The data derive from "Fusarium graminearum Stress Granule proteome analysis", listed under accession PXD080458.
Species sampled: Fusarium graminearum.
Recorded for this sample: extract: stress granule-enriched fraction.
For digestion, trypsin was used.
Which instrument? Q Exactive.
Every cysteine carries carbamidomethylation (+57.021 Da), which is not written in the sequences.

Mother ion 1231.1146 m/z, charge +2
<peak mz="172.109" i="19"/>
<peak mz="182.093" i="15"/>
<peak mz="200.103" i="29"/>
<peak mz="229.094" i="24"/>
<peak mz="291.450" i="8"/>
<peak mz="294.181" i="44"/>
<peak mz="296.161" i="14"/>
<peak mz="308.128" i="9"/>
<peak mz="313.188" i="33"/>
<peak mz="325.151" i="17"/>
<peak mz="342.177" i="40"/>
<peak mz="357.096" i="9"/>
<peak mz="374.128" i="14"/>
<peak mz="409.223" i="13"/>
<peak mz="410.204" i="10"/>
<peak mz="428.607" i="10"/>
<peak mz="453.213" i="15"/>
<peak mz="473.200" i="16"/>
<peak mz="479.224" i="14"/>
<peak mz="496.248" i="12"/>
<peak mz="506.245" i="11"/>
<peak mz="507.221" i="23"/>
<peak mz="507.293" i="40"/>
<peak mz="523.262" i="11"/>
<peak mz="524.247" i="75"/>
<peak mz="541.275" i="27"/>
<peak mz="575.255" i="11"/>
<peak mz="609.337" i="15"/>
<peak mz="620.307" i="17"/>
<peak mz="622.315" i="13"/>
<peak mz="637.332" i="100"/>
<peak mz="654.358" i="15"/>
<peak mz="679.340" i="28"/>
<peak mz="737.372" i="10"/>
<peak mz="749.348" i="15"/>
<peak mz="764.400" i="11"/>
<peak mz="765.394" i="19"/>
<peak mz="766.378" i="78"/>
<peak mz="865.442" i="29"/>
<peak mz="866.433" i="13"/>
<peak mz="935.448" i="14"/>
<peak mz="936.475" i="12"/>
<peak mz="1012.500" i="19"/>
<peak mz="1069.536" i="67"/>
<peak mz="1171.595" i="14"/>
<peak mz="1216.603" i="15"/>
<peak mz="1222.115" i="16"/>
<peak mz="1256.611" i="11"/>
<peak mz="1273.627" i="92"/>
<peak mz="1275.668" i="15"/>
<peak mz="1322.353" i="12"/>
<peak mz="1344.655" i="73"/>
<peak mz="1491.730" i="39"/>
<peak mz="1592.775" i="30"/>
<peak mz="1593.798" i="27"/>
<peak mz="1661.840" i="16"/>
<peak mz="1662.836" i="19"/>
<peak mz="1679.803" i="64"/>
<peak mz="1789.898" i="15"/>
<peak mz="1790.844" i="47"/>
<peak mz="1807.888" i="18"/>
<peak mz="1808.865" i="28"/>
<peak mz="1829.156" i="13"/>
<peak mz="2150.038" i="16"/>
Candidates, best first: {"QAINNLQSTFAGFGFVSGDNVFK": "99%"}
Mods: none | Monoisotopic mass: 2460.2074 Da | Precursor mass error: +3.0 ppm | Share of listed intensity explained: 75% | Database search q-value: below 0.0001 | Neutral mass: 2460.215 Da
Fragment assignments:
a2	172.11
b2-H2O	182.09
b2	200.10
int(NN)	229.09
y2	294.18
b3-NH3	296.16
b3	313.19
int(INN)	342.18
b4-H2O	409.22
b4-NH3	410.20
y4	507.29
b5-H2O	523.26
b5-NH3	524.25
b5	541.28
y5	622.32
b6-NH3	637.33
b6	654.36
y6	679.34
y14-H2O++	737.37
y7-NH3	749.35
b7-H2O	764.40
b7-NH3	765.39
y7	766.38
y8	865.44
y9	1012.50
y10	1069.54
y11	1216.60
p-H2O++	1222.12
y12-NH3	1256.61
y12	1273.63
y13	1344.66
y14	1491.73
y15	1592.78
y16	1679.80
y17-NH3	1790.84
y17	1807.89
b21-H2O	2150.04